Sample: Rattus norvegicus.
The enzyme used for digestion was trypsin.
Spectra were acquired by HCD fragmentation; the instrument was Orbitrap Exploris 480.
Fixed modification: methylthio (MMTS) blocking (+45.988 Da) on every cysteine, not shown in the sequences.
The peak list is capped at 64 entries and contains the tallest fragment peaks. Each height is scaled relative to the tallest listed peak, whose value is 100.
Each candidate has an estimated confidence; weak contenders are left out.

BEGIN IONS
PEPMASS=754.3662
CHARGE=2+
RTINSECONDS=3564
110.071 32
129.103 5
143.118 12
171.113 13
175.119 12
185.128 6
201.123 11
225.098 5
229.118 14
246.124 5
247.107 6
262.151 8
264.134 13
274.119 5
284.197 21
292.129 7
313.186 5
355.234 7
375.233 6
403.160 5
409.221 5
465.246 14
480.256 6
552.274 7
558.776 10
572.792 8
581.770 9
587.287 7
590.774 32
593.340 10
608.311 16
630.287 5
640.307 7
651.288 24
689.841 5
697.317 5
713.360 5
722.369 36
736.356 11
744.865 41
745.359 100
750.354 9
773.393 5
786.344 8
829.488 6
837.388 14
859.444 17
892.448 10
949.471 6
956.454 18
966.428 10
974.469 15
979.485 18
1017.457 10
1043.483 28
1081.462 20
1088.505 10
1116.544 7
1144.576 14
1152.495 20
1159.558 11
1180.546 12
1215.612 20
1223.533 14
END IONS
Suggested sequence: DIVHSGLAYTM[Oxidation]ER, 0.99
Matched intensity: 49%
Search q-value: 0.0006
Measured neutral mass: 1506.718 Da
Order not fixed by the main ion series: D1-I2, G6-L7, A8-E12
Peaks accounted for:
* 175.119 = y1
* 786.344 = y6
* 956.454 = y8
* 1043.483 = y9
* 1180.546 = y10
* 590.774 = y10^2
* 640.307 = y11^2
* 229.118 = b2
* 465.246 = b4
* 552.274 = b5
* 892.448 = y8-CH4SO
* 979.485 = y9-CH4SO
* 1116.544 = y10-CH4SO
* 558.776 = y10-CH4SO^2
* 581.770 = y10-H2O^2
* 1215.612 = y11-CH4SO
* 608.311 = y11-CH4SO^2
* 201.123 = a2
* 722.369 = p-CH4SO^2
* 745.359 = p-H2O^2
* 110.071 = immonium H